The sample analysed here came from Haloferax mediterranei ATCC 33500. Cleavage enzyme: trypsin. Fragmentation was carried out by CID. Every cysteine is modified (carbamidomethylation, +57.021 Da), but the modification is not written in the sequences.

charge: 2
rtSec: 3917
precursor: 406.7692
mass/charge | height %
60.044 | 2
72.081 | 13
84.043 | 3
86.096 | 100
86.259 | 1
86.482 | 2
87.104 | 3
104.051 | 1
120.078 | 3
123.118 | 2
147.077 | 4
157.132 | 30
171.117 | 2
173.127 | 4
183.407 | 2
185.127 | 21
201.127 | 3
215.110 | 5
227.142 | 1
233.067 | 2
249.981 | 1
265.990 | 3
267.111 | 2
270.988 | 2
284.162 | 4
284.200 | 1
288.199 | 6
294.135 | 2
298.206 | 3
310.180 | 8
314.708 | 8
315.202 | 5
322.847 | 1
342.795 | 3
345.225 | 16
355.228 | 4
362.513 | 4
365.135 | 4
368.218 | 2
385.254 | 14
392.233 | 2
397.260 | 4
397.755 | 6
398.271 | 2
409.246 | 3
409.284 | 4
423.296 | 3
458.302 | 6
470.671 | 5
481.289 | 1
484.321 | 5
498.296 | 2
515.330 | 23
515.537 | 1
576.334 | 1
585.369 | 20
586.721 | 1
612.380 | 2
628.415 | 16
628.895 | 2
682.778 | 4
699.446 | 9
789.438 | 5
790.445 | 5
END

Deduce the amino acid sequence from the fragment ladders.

The 2+ precursor ion, m/z 406.7692, has neutral mass 811.524 Da.

Beginning at water plus a proton (19.018), read the y ions from the C-terminus:
y2 288.199: +269.181 = a gap that may be L/I + R (this step gives no order)
y3 345.225: +57.026 = G
y4 458.302: +113.077 = L/I
y5 515.330: +57.028 = G
y6 628.415: +113.085 = L/I
y7 699.446: +71.031 = A
Taking the last y ion from MH+ leaves 113.09 = L/I

The b ladder begins at 1.007 (a proton) and is read from the N-terminus:
b2 185.127: +184.120 = a gap that may be A + L/I (this step gives no order)
b3 298.206: +113.079 = L/I
b4 355.228: +57.022 = G

These singly charged ions give only part of the sequence: LALGLG{269.181}. I and L are not distinguished.

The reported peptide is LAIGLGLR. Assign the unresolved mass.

269.181: LR, 269.185 by calculation
The whole peptide comes to 811.528 Da, against 811.524 measured.

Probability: 0.90
Peak annotations:
mz,ion
86.096,imm. L/I
157.132,a_2
185.127,b_2
288.199,y_2
298.206,b_3
314.708,y_6²⁺
345.225,y_3
355.228,b_4
397.755,p-H2O²⁺
458.302,y_4
498.296,y_5-NH3
515.330,y_5
628.415,y_6
699.446,y_7